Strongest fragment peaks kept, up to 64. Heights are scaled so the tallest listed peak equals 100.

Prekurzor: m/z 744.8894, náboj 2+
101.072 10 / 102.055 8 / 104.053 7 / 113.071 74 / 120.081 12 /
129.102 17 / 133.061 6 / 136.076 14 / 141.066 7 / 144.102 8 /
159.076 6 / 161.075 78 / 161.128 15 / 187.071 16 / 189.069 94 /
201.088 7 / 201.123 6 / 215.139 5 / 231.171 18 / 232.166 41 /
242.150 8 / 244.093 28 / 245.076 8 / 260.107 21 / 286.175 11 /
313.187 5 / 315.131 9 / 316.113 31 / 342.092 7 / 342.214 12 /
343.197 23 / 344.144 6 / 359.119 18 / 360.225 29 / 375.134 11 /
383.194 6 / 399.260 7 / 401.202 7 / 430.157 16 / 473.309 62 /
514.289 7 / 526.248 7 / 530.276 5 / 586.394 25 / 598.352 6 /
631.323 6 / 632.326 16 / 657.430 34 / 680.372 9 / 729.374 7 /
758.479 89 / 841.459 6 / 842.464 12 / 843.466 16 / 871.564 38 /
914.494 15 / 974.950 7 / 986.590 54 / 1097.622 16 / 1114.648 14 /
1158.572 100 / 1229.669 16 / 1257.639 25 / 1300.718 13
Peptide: GMADQEITAILQAK (confidence 90%)
Modifications: none
Formula: C63H109N17O22S
Explained intensity: 30%
Cleavages seen: 4 of 13
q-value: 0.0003
Residues whose order the peaks leave open: G1-M2, E6-K14
Matched peaks:
  986.590 y9
  1114.648 y10 +Q
  1229.669 y11 +D
  1300.718 y12 +A
  189.069 b2 +GM
  260.107 b3 +A
  375.134 b4 +D
  129.102 y1-18
  201.123 y2-17
  1097.622 y10-17
  161.075 a2
  286.175 int(ITA)
  313.187 int(LQA)
  315.131 int(ADQ)
  399.260 int(ITAI)
  101.072 Imm-Q
  102.055 Imm-E
  104.053 Imm-M

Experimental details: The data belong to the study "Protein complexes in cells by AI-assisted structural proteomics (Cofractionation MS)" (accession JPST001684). The sample originates from Bacillus subtilis subsp. subtilis str. 168. Recorded for this sample: strain: 168. The sample was digested using trypsin. Acquisition was done on Q Exactive.